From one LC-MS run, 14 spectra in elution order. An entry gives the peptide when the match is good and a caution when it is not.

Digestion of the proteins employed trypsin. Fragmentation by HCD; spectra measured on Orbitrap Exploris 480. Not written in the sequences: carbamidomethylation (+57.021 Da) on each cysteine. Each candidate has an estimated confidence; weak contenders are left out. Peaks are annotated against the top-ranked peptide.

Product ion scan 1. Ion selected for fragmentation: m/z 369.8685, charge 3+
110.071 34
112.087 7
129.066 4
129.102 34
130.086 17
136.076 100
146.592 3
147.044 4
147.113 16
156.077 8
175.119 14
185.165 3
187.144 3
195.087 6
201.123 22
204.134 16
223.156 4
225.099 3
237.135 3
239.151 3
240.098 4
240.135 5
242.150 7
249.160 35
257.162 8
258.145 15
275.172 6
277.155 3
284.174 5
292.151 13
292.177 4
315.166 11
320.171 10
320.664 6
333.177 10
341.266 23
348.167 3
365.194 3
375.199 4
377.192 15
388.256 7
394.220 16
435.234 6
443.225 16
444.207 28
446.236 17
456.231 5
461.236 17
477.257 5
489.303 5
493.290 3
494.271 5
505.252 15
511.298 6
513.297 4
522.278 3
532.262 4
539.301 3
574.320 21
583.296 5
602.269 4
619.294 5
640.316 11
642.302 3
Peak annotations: 147.113 [y(1) +K], 275.172 [y(2) +Q], 388.256 [y(3) +I], 489.303 [y(4) +T], 320.171 [b(2) +RY], 377.192 [b(3) +G], 505.252 [b(4) +Q], 619.294 [b(5) +N], 129.102 [y(1)-H2O], 130.086 [y(1)-NH3], 257.162 [y(2)-H2O], 258.145 [y(2)-NH3], 602.269 [b(5)-NH3], 292.177 [a(2)], 477.257 [a(4)], 112.087 [Imm-R-NH3], 136.076 [Imm-Y]
Top candidate: RYGQNTIQK
Posterior probability: 99%
Theoretical neutral mass: 1106.5833 Da
Matched intensity: 39%
Bonds covered: 7 of 8
Precursor neutral mass: 1106.584 Da

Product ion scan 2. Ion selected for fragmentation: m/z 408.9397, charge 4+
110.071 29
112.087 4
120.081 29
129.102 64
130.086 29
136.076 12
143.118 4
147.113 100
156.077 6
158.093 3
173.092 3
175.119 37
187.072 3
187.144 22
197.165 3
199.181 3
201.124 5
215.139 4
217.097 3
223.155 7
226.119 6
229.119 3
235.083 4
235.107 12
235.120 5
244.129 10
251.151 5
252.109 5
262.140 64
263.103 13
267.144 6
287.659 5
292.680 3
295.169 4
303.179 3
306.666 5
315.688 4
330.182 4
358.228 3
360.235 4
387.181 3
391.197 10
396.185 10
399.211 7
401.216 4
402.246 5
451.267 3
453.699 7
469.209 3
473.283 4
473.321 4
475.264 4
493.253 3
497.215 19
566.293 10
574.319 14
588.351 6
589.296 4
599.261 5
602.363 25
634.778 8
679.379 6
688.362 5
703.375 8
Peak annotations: 175.119 [y(1) +R], 267.144 [y(4) 2+ +SRD], 396.185 [y(6) 2+ +EE], 453.699 [y(7) 2+ +D], 497.215 [y(8) 2+ +S], 599.261 [y(10) 2+ +GF], 634.778 [y(11) 2+ +A], 469.209 [y(12) 3+ +H], 493.253 [b(5)], 158.093 [y(1)-NH3], 387.181 [y(6)-H2O 2+], 110.071 [Imm-H], 112.087 [Imm-R-NH3], 120.081 [Imm-F]
Top candidate: LNHAGFSDEESRDR
Posterior probability: 99%
Theoretical neutral mass: 1631.7288 Da
Matched intensity: 23%
Bonds covered: 9 of 13
Precursor neutral mass: 1631.730 Da

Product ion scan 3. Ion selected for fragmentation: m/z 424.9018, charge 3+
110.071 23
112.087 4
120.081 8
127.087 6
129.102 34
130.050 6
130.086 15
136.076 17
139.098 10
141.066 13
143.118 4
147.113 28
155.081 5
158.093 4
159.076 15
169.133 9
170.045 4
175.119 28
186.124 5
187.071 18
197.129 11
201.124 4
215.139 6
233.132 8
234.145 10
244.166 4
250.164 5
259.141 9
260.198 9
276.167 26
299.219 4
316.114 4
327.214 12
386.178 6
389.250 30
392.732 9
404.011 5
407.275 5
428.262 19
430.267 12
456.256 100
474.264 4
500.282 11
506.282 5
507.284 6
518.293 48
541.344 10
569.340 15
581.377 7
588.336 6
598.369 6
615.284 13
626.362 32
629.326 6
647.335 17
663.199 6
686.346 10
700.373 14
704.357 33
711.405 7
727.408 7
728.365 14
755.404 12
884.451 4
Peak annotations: 175.119 [y(1) +R], 276.167 [y(2) +T], 389.250 [y(3) +I], 518.293 [y(4) +E], 647.335 [y(5) +E], 704.357 [y(6) +G], 327.214 [b(3) +RVA], 456.256 [b(4) +E], 569.340 [b(5) +L], 626.362 [b(6) +G], 755.404 [b(7) +E], 884.451 [b(8) +E], 158.093 [y(1)-NH3], 259.141 [y(2)-NH3], 186.124 [y(3)-H2O 2+], 500.282 [y(4)-H2O], 629.326 [y(5)-H2O], 686.346 [y(6)-H2O], 120.081 [b(2)-NH3 2+], 299.219 [a(3)], 428.262 [a(4)], 541.344 [a(5)], 598.369 [a(6)], 727.408 [a(7)], 159.076 [int(GE-CO)], 187.071 [int(GE)], 197.129 [int(IT-H2O)], 215.139 [int(IT)], 316.114 [int(GEE)], 112.087 [Imm-R-NH3]
Top candidate: RVAELGEEITR
Posterior probability: 99%
Theoretical neutral mass: 1271.6834 Da
Matched intensity: 61%
Bonds covered: 8 of 10
Precursor neutral mass: 1271.684 Da

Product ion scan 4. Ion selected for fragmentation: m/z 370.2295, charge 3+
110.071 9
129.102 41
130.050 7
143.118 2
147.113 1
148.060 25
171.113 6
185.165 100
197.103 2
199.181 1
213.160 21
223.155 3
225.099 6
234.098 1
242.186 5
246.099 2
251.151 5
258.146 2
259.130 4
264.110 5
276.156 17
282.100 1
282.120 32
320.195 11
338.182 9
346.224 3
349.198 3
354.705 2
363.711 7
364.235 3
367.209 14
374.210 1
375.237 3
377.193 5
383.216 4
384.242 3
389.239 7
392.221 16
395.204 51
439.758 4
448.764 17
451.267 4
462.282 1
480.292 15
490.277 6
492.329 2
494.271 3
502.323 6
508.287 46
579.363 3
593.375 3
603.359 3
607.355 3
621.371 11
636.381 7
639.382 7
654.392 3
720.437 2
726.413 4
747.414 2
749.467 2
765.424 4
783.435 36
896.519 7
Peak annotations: 148.060 [y(1) +E], 276.156 [y(2) +K], 389.239 [y(3) +L], 502.323 [y(4) +I], 639.382 [y(5) +H], 320.195 [y(5) 2+], 726.413 [y(6) +S], 363.711 [y(6) 2+], 783.435 [y(7) +G], 392.221 [y(7) 2+], 896.519 [y(8) +I], 448.764 [y(8) 2+], 213.160 [b(2) +IV], 607.355 [b(6)], 720.437 [b(7) +I], 130.050 [y(1)-H2O], 258.146 [y(2)-H2O], 259.130 [y(2)-NH3], 621.371 [y(5)-H2O], 354.705 [y(6)-H2O 2+], 765.424 [y(7)-H2O], 383.216 [y(7)-H2O 2+], 439.758 [y(8)-H2O 2+], 185.165 [a(2)], 579.363 [a(6)], 143.118 [int(IG-CO)], 171.113 [int(IG)], 197.103 [int(SH-CO)], 223.155 [int(HI-CO)], 225.099 [int(SH)], 242.186 [int(LK)], 251.151 [int(HI)], 264.110 [int(GSH-H2O)], 282.120 [int(GSH)], 338.182 [int(SHI)], 364.235 [int(HIL)], 395.204 [int(IGSH)], 451.267 [int(SHIL)], 492.329 [int(HILK)], 110.071 [Imm-H]
Top candidate: IVIGSHILKE
Posterior probability: 99%
Theoretical neutral mass: 1107.6652 Da
Matched intensity: 73%
Bonds covered: 8 of 9
Precursor neutral mass: 1107.667 Da

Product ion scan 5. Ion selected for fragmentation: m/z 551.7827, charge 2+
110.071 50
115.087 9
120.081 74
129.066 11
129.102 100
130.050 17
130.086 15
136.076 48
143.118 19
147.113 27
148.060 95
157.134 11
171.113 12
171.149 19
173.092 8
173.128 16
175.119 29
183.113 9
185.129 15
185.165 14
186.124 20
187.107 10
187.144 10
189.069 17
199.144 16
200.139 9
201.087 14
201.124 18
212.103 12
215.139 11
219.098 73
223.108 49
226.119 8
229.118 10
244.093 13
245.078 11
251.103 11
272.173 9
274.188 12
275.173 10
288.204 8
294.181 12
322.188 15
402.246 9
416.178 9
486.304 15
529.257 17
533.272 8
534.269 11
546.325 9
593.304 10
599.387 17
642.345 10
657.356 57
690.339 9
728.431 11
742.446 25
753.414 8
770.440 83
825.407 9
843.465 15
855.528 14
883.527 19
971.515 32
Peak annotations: 175.119 [y(1) +R], 272.173 [y(2) +P], 486.304 [y(4) +LT], 599.387 [y(5) +L], 728.431 [y(6) +E], 843.465 [y(7) +D], 971.515 [y(9) +GA], 189.069 [b(2) +MG]
Top candidate: MGADELLTPR
Posterior probability: 90%
Theoretical neutral mass: 1101.5488 Da
Matched intensity: 11%
Bonds covered: 8 of 9
Precursor neutral mass: 1101.551 Da

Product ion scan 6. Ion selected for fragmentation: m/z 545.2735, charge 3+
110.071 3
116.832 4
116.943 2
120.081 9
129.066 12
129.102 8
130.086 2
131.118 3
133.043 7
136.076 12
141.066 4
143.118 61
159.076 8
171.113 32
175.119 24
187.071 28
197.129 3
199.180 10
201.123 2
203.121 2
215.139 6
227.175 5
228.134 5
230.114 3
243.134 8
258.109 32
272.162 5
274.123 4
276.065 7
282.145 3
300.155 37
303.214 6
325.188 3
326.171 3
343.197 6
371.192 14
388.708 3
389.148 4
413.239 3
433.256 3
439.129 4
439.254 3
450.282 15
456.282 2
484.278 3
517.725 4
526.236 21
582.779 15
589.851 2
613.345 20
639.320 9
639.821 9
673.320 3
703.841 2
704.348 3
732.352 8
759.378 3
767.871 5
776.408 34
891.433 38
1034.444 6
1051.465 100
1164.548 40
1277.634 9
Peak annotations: 175.119 [y(1) +R], 303.214 [y(2) +K], 450.282 [y(3) +F], 613.345 [y(4) +Y], 776.408 [y(5) +Y], 388.708 [y(5) 2+], 891.433 [y(6) +D], 1051.465 [y(7) +C], 526.236 [y(7) 2+], 1164.548 [y(8) +L], 582.779 [y(8) 2+], 1277.634 [y(9) +L], 639.320 [y(9) 2+], 703.841 [y(10) 2+ +E], 732.352 [y(11) 2+ +G], 767.871 [y(12) 2+ +A], 171.113 [b(2) +VA], 228.134 [b(3) +G], 433.256 [y(3)-NH3], 759.378 [y(5)-NH3], 1034.444 [y(7)-NH3], 517.725 [y(7)-NH3 2+], 143.118 [a(2)], 129.066 [int(AG)], 159.076 [int(GE-CO)], 187.071 [int(GE)], 199.180 [int(LL-CO)], 215.139 [int(EL-CO)], 227.175 [int(LL)], 243.134 [int(EL)], 258.109 [int(AGE)], 274.123 [int(LC)], 276.065 [int(CD)], 282.145 [int(GEL-H2O)], 300.155 [int(GEL)], 371.192 [int(AGEL)], 389.148 [int(LCD)], 413.239 [int(GELL)], 439.129 [int(CDY)], 120.081 [Imm-F], 133.043 [Imm-C(cam)], 136.076 [Imm-Y], 639.821 [y(9) 2+ M+1], 704.348 [y(10) 2+ M+1]
Top candidate: VAGELLCDYYFKR
Posterior probability: 99%
Theoretical neutral mass: 1632.7970 Da
Matched intensity: 91%
Bonds covered: 12 of 12
Precursor neutral mass: 1632.799 Da

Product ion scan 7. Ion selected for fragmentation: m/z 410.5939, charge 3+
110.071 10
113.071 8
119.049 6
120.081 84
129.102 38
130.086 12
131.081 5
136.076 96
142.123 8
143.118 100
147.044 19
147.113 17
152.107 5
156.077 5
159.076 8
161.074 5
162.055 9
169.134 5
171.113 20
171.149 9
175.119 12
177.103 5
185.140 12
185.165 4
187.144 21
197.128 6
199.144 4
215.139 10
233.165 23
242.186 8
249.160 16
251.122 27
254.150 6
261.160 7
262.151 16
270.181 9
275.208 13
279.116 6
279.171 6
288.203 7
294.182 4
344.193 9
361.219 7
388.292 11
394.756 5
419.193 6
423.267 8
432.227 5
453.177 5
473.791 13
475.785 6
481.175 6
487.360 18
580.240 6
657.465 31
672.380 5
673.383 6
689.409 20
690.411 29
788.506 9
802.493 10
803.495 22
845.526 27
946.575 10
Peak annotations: 147.113 [y(1) +K], 275.208 [y(2) +K], 388.292 [y(3) +L], 487.360 [y(4) +V], 657.465 [y(6) +GI], 788.506 [y(7) +M], 394.756 [y(7) 2+], 845.526 [y(8) +G], 423.267 [y(8) 2+], 946.575 [y(9) +T], 473.791 [y(9) 2+], 171.113 [b(2) +GL], 129.102 [y(1)-H2O], 130.086 [y(1)-NH3], 143.118 [a(2)], 270.181 [int(GIV)]
Top candidate: GLLTGMGIVLKK
Posterior probability: 99%
Theoretical neutral mass: 1228.7577 Da
Matched intensity: 35%
Bonds covered: 9 of 11
Precursor neutral mass: 1228.760 Da

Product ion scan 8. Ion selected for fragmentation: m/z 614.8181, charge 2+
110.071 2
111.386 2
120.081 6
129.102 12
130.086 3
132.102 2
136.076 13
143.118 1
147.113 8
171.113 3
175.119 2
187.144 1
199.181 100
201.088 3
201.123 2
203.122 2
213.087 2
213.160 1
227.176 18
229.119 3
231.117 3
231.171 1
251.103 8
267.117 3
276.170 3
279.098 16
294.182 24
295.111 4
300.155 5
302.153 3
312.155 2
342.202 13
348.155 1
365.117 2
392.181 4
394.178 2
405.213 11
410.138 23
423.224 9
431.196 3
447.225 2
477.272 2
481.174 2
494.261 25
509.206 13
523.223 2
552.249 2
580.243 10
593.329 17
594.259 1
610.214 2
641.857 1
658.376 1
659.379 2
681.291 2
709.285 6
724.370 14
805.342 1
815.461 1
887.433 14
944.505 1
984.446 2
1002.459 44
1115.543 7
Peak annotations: 147.113 [y(1) +K], 294.182 [y(2) +F], 423.224 [y(3) +E], 494.261 [y(4) +A], 593.329 [y(5) +V], 724.370 [y(6) +M], 887.433 [y(7) +Y], 1002.459 [y(8) +D], 1115.543 [y(9) +I], 227.176 [b(2) +LI], 342.202 [b(3) +D], 129.102 [y(1)-H2O], 130.086 [y(1)-NH3], 276.170 [y(2)-H2O], 405.213 [y(3)-H2O], 984.446 [y(8)-H2O], 199.181 [a(2)], 143.118 [int(VA-CO)], 171.113 [int(VA)], 201.088 [int(AE)], 201.123 [int(ID-CO)], 203.122 [int(MV-CO)], 229.119 [int(ID)], 231.117 [int(MV)], 251.103 [int(DY-CO)], 267.117 [int(YM-CO)], 279.098 [int(DY)], 295.111 [int(YM)], 300.155 [int(VAE)], 302.153 [int(MVA)], 348.155 [int(AEF)], 392.181 [int(IDY)], 394.178 [int(YMV)], 410.138 [int(DYM)], 431.196 [int(MVAE)], 447.225 [int(VAEF)], 509.206 [int(DYMV)], 523.223 [int(IDYM)], 120.081 [Imm-F], 136.076 [Imm-Y]
Top candidate: LIDYMVAEFK
Posterior probability: 99%
Theoretical neutral mass: 1227.6209 Da
Matched intensity: 89%
Bonds covered: 9 of 9
Precursor neutral mass: 1227.622 Da

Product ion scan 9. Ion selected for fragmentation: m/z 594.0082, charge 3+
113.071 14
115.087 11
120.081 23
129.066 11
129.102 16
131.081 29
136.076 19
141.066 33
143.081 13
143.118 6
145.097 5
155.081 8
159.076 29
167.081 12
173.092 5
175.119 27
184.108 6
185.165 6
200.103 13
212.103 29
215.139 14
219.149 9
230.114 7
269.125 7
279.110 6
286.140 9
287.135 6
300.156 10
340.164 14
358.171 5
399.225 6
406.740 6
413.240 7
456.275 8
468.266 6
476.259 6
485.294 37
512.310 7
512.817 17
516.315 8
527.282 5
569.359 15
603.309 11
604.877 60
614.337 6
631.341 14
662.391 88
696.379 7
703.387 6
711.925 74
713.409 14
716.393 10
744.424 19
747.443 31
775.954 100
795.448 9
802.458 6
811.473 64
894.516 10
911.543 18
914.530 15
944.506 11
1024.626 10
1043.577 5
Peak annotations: 175.119 [y(1) +R], 485.294 [y(4) +PGR], 614.337 [y(5) +E], 713.409 [y(6) +V], 406.740 [y(7) 2+ +V], 911.543 [y(8) +V], 456.275 [y(8) 2+], 1024.626 [y(9) +I], 512.817 [y(9) 2+], 569.359 [y(10) 2+ +L], 604.877 [y(11) 2+ +A], 662.391 [y(12) 2+ +D], 711.925 [y(13) 2+ +V], 747.443 [y(14) 2+ +A], 775.954 [y(15) 2+ +G], 811.473 [y(16) 2+ +A], 159.076 [b(2) +GT], 230.114 [b(3) +A], 287.135 [b(4) +G], 358.171 [b(5) +A], 468.266 [y(4)-NH3], 696.379 [y(6)-NH3], 795.448 [y(7)-NH3], 894.516 [y(8)-NH3], 141.066 [b(2)-H2O], 212.103 [b(3)-H2O], 269.125 [b(4)-H2O], 340.164 [b(5)-H2O], 131.081 [a(2)], 129.066 [int(AG)], 145.097 [int(TA-CO)], 155.081 [int(PG)], 173.092 [int(TA)], 200.103 [int(AGA)], 286.140 [int(AVD)], 300.156 [int(DAL)], 399.225 [int(VDAL)], 413.240 [int(DALI)]
Top candidate: GTAGAVDALIVVVEPGRR
Posterior probability: 99%
Theoretical neutral mass: 1779.0003 Da
Matched intensity: 75%
Bonds covered: 14 of 17
Precursor neutral mass: 1779.003 Da

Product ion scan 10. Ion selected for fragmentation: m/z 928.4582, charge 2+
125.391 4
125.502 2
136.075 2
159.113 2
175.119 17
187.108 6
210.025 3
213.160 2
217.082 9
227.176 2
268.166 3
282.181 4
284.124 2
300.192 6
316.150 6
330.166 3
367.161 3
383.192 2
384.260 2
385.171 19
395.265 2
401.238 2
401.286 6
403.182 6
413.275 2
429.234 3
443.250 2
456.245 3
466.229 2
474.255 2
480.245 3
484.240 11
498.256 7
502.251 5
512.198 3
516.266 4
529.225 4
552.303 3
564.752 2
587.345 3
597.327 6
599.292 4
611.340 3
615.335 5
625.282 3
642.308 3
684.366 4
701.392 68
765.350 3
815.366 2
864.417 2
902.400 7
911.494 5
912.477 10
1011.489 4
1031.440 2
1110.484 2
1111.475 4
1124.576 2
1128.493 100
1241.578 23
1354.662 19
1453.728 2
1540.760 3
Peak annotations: 175.119 [y(1) +R], 599.292 [y(4) +NYF], 815.366 [y(6) +SE], 902.400 [y(7) +S], 1031.440 [y(8) +E], 1128.493 [y(9) +P], 564.752 [y(9) 2+], 1241.578 [y(10) +L], 1354.662 [y(11) +L], 1453.728 [y(12) +V], 1540.760 [y(13) +S], 217.082 [b(2) +TD], 316.150 [b(3) +V], 403.182 [b(4) +S], 502.251 [b(5) +V], 615.335 [b(6) +L], 1110.484 [y(9)-H2O], 1111.475 [y(9)-NH3], 385.171 [b(4)-H2O], 484.240 [b(5)-H2O], 597.327 [b(6)-H2O], 474.255 [a(5)], 159.113 [int(VS-CO)], 187.108 [int(VS)], 213.160 [int(VL)], 227.176 [int(LL)], 282.181 [int(SVL-H2O)], 300.192 [int(SVL)], 413.275 [int(SVLL)], 136.075 [Imm-Y]
Top candidate: TDVSVLLPESSENYFR
Posterior probability: 99%
Theoretical neutral mass: 1854.9000 Da
Matched intensity: 62%
Bonds covered: 11 of 15
Precursor neutral mass: 1854.902 Da

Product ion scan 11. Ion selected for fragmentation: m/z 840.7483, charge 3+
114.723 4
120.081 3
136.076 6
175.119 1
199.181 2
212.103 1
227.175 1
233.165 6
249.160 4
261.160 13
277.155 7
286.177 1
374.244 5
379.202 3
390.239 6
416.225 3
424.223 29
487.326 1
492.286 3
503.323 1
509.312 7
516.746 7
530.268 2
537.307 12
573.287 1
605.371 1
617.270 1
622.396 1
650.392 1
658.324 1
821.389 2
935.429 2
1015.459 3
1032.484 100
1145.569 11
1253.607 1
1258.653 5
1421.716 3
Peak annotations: 175.119 [y(1) +R], 1253.607 [y(10)], 286.177 [b(3) +TAI], 136.076 [Imm-Y]
Top candidate: TAIIMDSTGYLTNDIIEEHDIR
Posterior probability: 60%
Next best: other [40%]
Precursor neutral mass: 2519.223 Da
Likely also present: FLYLIPNYQNPSGR, 2+, precursor 841.44. Ions: 261.160 [b(2)], 416.225 [y(4)], 424.223 [b(3)], 530.268 [y(5)], 537.307 [b(4)], 650.392 [b(5)], 658.324 [y(6)], 821.389 [y(7)], 935.429 [y(8)], 1032.484 [y(9)], 1145.569 [y(10)], 1258.653 [y(11)], 1421.716 [y(12)]

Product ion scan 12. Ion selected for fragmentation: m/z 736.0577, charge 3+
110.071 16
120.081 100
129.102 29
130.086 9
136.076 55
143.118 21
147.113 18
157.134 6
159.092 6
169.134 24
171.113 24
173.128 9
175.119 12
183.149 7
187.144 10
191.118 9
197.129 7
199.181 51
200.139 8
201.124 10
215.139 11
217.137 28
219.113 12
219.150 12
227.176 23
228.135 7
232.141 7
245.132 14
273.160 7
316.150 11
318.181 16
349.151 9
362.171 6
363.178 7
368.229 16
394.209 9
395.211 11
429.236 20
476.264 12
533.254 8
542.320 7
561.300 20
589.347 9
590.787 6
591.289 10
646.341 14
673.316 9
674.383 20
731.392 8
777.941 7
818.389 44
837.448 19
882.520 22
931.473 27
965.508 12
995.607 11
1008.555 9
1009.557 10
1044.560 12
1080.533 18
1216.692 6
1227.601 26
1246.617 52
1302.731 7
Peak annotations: 147.113 [y(1) +K], 187.144 [y(3) 2+ +II], 368.229 [y(7) 2+], 882.520 [y(8) +F], 995.607 [y(9) +L], 1302.731 [y(12) +SGY], 171.113 [b(2) +VA], 318.181 [b(3) +F], 129.102 [y(1)-H2O], 130.086 [y(1)-NH3], 143.118 [a(2)], 362.171 [int(FVD)], 363.178 [int(PGAH)], 476.264 [int(PGAHI)], 589.347 [int(PGAHII)], 110.071 [Imm-H], 120.081 [Imm-F], 136.076 [Imm-Y]
Top candidate: VAFVDPSSTSGYLFPGAHIIK
Posterior probability: 90%
Theoretical neutral mass: 2205.1470 Da
Matched intensity: 37%
Bonds covered: 8 of 20
Precursor neutral mass: 2205.151 Da
Likely also present: LMFDQYISLEGR, 2+, precursor 736.37. Ions: 175.119 [y(1)], 232.141 [y(2)], 245.132 [b(2)], 561.300 [y(5)], 674.383 [y(6)], 837.448 [y(7)], 965.508 [y(8)], 1080.533 [y(9)], 1227.601 [y(10)]

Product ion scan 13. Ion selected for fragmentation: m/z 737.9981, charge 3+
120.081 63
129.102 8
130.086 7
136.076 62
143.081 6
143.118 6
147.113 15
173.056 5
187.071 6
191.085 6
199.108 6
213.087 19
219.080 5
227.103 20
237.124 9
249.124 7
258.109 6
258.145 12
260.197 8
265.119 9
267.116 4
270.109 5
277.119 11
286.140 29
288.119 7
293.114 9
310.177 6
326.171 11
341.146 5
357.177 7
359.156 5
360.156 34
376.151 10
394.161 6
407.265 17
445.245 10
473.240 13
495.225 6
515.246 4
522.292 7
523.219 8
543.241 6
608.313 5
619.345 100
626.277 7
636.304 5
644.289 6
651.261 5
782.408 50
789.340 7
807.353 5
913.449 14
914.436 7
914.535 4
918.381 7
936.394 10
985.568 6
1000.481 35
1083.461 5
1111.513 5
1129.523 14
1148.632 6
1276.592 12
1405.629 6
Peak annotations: 147.113 [y(1) +K], 260.197 [y(2) +I], 407.265 [y(3) +F], 522.292 [y(4) +D], 619.345 [y(5) +P], 310.177 [y(5) 2+], 782.408 [y(6) +Y], 913.449 [y(7) +M], 1000.481 [y(8) +S], 1129.523 [y(9) +E], 1276.592 [y(10) +F], 1405.629 [y(11) +E], 173.056 [b(2) +DG], 286.140 [b(3) +I], 357.177 [b(4) +A], 543.241 [b(6) +GE], 644.289 [b(7) +T], 807.353 [b(8) +Y], 936.394 [b(9) +E], 1083.461 [b(10) +F], 129.102 [y(1)-H2O], 130.086 [y(1)-NH3], 1111.513 [y(9)-H2O], 626.277 [b(7)-H2O], 789.340 [b(8)-H2O], 918.381 [b(9)-H2O], 258.145 [a(3)], 515.246 [a(6)], 187.071 [int(GE)], 191.085 [int(SM-CO)], 213.087 [int(PD)], 219.080 [int(SM)], 237.124 [int(TY-CO)], 249.124 [int(EF-CO)], 258.109 [int(AGE)], 265.119 [int(TY)], 270.109 [int(GET-H2O)], 277.119 [int(EF)], 288.119 [int(GET)], 293.114 [int(YE)], 359.156 [int(AGET)], 360.156 [int(PDF)], 376.151 [int(YPD)], 394.161 [int(ETY)], 473.240 [int(PDFI)], 523.219 [int(YPDF)], 120.081 [Imm-F], 136.076 [Imm-Y]
Top candidate: DGIAGETYEFESMYPDFIK
Posterior probability: 99%
Theoretical neutral mass: 2210.9718 Da
Matched intensity: 86%
Bonds covered: 16 of 18
Precursor neutral mass: 2210.972 Da

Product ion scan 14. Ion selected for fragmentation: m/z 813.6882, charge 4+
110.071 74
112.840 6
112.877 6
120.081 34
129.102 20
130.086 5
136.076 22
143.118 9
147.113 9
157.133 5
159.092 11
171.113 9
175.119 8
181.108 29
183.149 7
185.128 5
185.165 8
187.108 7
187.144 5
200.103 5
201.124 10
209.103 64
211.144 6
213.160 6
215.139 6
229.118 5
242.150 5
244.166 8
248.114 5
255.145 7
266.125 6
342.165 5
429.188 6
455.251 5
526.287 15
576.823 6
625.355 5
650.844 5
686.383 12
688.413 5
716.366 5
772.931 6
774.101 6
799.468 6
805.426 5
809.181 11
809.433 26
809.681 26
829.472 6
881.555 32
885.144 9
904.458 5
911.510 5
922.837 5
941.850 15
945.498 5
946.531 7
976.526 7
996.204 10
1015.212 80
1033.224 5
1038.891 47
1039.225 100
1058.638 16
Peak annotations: 175.119 [y(1) +R], 688.413 [y(6)], 772.931 [y(14) 2+], 829.472 [y(15) 2+ +L], 976.526 [y(17) 2+ +MY], 774.101 [y(20) 3+ +RVI], 885.144 [y(23) 3+ +GFE], 922.837 [y(24) 3+ +L], 941.850 [y(25) 3+ +G], 996.204 [y(26) 3+ +Y], 1015.212 [y(27) 3+ +G], 1038.891 [y(28) 3+ +A], 209.103 [b(2) +HA], 266.125 [b(3) +G], 429.188 [b(4) +Y], 650.844 [b(12) 2+], 716.366 [b(13) 2+ +M], 255.145 [y(2)-NH3], 248.114 [b(3)-H2O], 181.108 [a(2)], 809.181 [p-H2O 4+], 809.433 [p-NH3 4+], 143.118 [int(GL-CO)], 171.113 [int(GL)], 185.165 [int(VI-CO)], 187.144 [int(LT-CO)], 201.124 [int(IS)], 213.160 [int(VI)], 215.139 [int(LT)], 110.071 [Imm-H], 120.081 [Imm-F], 136.076 [Imm-Y], 809.681 [p-NH3 4+ M+1], 1039.225 [y(28) 3+ M+1]
Top candidate: HAGYGLGFERVIMYLTGISNIRDVVAFPR
Posterior probability: 90%
Theoretical neutral mass: 3250.7074 Da
Matched intensity: 74%
Bonds covered: 13 of 28
Precursor neutral mass: 3250.724 Da